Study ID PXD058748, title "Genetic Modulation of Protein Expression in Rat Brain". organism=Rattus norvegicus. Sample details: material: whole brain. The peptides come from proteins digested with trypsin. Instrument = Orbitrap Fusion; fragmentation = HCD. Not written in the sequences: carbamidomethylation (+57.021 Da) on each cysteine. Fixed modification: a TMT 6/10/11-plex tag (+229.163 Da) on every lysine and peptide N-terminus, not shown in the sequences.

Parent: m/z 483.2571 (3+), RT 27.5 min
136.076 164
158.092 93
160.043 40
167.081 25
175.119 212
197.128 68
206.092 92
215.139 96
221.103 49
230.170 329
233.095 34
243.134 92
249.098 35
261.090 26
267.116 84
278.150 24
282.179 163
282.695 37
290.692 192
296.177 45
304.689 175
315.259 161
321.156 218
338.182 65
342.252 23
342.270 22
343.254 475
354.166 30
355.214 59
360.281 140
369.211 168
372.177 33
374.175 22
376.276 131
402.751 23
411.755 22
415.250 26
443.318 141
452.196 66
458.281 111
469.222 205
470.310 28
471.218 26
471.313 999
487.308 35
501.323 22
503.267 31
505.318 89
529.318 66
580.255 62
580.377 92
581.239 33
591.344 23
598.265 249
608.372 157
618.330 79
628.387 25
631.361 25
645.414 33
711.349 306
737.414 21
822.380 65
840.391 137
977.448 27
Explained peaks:
175.119 y1
338.182 y2
469.222 y3
598.265 y4
711.349 y5
840.391 y6
977.448 y7
343.254 b1
471.313 b2
608.372 b3
304.689 b3(2+)
737.414 b4
369.211 b4(2+)
158.092 y1-NH3
321.156 y2-NH3
452.196 y3-NH3
580.255 y4-H2O
581.239 y4-NH3
822.380 y6-H2O
591.344 b3-NH3
296.177 b3-NH3(2+)
315.259 a1
443.318 a2
580.377 a3
215.139 internal EI-CO
233.095 internal EM-CO
243.134 internal EI
261.090 internal EM
354.166 internal EIE-H2O
372.177 internal EIE
374.175 internal IEM
136.076 Y immonium
230.170 whole tag
Match: LQHEIEMYR
Est. probability: 99%
Calculated monoisotopic mass: 1446.7492 Da | Mass error: +0.2 ppm | Intensity explained: 73% | Bond coverage: 8 of 8 | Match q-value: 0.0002 | Protein: Fatty-acid amide hydrolase 1 (Faah, P97612) | Protein's organism: Rattus norvegicus | Measured neutral mass: 1446.749 Da